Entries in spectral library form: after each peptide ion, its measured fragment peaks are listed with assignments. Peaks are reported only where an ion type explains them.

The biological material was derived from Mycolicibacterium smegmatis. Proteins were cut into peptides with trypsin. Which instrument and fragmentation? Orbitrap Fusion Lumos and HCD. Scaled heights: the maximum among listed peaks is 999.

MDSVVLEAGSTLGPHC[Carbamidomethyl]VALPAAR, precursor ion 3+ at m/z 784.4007
175.118:105 "y1"
247.073:278 "b2"
284.122:194 "int(DSV-H2O)"
286.175:120 "int(SVV)"
302.132:104 "int(DSV)"
316.095:307 "b3-H2O"
334.105:250 "b3"
405.179:159 "a4"
414.244:559 "y4"
415.163:346 "b4-H2O"
433.174:207 "b4"
497.763:126 "y9++"
527.328:119 "y5"
546.290:158 "y10++"
574.802:110 "y11++"
598.364:167 "y6"
681.867:121 "y13++"
753.892:953 "y15++"
789.410:713 "y16++"
844.922:179 "y17-H2O++"
853.931:605 "y17++"
854.432:790 "y17++ M+1"
910.473:767 "y18++"
910.974:999 "y18++ M+1"
960.007:541 "y19++"
1091.571:383 "y10"
1148.593:585 "y11"
Reliability: secure, 99%

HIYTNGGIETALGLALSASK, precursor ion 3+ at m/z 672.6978
251.149:99 "b2"
305.181:102 "y3"
392.212:227 "y4"
505.295:210 "y5"
534.757:356 "b10-H2O++"
543.762:161 "b10++"
570.275:179 "b11-H2O++"
570.775:193 "b11-H2O++ M+1"
576.334:358 "y6"
664.326:107 "b13++"
689.416:199 "y7"
728.434:96 "y8-H2O"
743.344:446 "b7"
746.438:999 "y8"
856.426:383 "b8"
859.522:433 "y9"
985.471:173 "b9"
1031.604:130 "y11"
1140.526:97 "b11-NH3"
1157.557:143 "b11"
1160.648:133 "y12"
Reliability: secure, 99%

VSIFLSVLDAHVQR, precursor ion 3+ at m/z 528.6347
159.112:380 "a2"
169.096:84 "b2-H2O"
173.128:196 "int(SI-CO)"
175.118:106 "y1"
187.107:420 "b2"
201.122:220 "int(SI)"
233.164:710 "int(IF-CO)"
261.159:555 "int(IF)"
282.180:495 "b3-H2O"
300.190:122 "b3"
303.175:190 "y2"
305.674:102 "y5++"
330.180:184 "int(SIF-H2O)"
348.190:291 "int(SIF)"
363.186:63 "y6++"
402.244:184 "y3"
419.729:487 "y7++"
429.248:171 "b4-H2O"
469.263:259 "y8++"
503.772:111 "y9-H2O++"
512.778:738 "y9++"
539.302:281 "y4"
569.320:519 "y10++"
610.339:552 "y5"
633.849:97 "y11-H2O++"
642.854:520 "y11++"
725.366:871 "y6"
742.911:63 "y13++"
743.409:81 "y13++ M+1"
838.450:999 "y7"
937.518:285 "y8"
1024.549:650 "y9"
1137.635:110 "y10"
Reliability: secure, 99%

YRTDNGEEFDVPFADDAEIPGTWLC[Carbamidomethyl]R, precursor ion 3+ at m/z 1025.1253
175.118:12 "y1"
187.070:15 "int(GE)"
201.086:15 "int(AE)"
217.132:84 "int(PF-CO)"
245.127:84 "int(PF)"
263.102:21 "int(FD)"
302.096:17 "int(ADD)"
316.112:22 "int(GEE)"
316.164:59 "int(PFA)"
320.170:11 "b2"
335.147:23 "y2"
431.191:119 "int(PFAD)"
436.214:38 "y7-H2O++"
445.219:121 "y7++"
448.232:39 "y3"
501.759:17 "y8++"
536.243:22 "b4"
546.217:116 "int(PFADD)"
605.242:14 "b10-H2O++"
614.247:18 "b10++"
617.254:24 "int(PFADDA)"
634.310:54 "y4"
650.287:18 "b5"
735.359:29 "y5"
792.378:72 "y6"
836.350:50 "b7"
871.421:32 "y7-H2O"
889.431:999 "y7"
965.394:49 "b8"
1002.515:122 "y8"
1036.422:16 "b18++"
1084.471:13 "a9"
1112.456:25 "b9"
1131.556:82 "y9"
1202.594:41 "y10"
1227.486:285 "b10"
1317.624:16 "y11"
1326.554:243 "b11"
1432.645:35 "y12"
1503.683:23 "y13"
1570.678:14 "b13"
1747.803:21 "y15"
Reliability: secure, 99%